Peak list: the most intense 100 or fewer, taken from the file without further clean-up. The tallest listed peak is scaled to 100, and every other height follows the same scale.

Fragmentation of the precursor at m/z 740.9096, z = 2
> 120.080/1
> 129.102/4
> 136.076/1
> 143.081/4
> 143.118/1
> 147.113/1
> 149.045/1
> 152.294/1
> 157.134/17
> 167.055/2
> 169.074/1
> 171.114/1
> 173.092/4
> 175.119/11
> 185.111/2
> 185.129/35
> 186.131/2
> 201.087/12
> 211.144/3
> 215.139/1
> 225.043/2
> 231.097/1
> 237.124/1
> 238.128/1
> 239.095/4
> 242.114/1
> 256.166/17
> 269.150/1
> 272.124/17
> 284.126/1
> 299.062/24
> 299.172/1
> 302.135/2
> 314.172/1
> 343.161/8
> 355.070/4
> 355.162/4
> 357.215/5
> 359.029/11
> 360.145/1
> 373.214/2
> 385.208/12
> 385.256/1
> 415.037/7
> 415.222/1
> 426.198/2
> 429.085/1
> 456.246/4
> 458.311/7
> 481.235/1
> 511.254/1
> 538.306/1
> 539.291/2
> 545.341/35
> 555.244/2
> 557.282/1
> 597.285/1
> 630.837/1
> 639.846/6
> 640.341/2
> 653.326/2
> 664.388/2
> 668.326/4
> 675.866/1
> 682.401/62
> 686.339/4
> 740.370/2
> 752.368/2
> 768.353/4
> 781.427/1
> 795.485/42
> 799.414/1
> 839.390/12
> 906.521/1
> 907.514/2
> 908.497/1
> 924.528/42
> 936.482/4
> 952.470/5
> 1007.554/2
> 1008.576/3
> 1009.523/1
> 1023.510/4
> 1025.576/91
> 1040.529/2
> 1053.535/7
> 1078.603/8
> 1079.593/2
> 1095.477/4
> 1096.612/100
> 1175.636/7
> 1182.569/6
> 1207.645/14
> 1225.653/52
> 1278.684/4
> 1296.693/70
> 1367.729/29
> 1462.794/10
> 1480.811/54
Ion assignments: 175.119: y1 | 458.311: y4 | 545.341: y5 | 682.401: y6 | 795.485: y7 | 924.528: y8 | 1025.576: y9 | 1096.612: y10 | 1225.653: y11 | 1296.693: y12 | 1367.729: y13 | 185.129: b2 | 256.166: b3 | 385.208: b4 | 456.246: b5 | 686.339: b7 | 799.414: b8 | 936.482: b9 | 1023.510: b10 | 664.388: y6-H2O | 906.521: y8-H2O | 1078.603: y10-H2O | 1079.593: y10-NH3 | 1207.645: y11-H2O | 1278.684: y12-H2O | 639.846: y12-H2O 2+ | 668.326: b7-H2O | 157.134: a2 | 357.215: a4 | 1480.811: p | 143.081: internal-AA | 143.118: internal-LG-CO | 171.114: internal-LG | 173.092: internal-AT | 201.087: internal-AE | 231.097: internal-TE | 272.124: internal-AAE | 284.126: internal-EAT-H2O | 302.135: internal-EAT | 343.161: internal-AAEA | 415.222: internal-ATEL | 186.131: b2 13C
Top candidate: LAAEATELHSLGLR, probability 0.99
Modifications: none
Theoretical neutral mass: 1479.8045 Da
Explained intensity: 82%
Cleavages seen: 11 of 13
Observed mass: 1479.805 Da
Residues the ladder does not order: L11-L13

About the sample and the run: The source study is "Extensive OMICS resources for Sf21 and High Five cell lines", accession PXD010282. The study's record names Spodoptera frugiperda and Trichoplusia ni. Recorded for this sample: strain: High Five; material: cells; extract: tryptic peptides, high pH reversed-phase prefractionated; method: MaxQuant Andromeda peak list, HCD FTMS. The enzyme used for digestion was trypsin. Peaks come from MaxQuant's processed lists, in which most multiply charged fragments are given as 1+.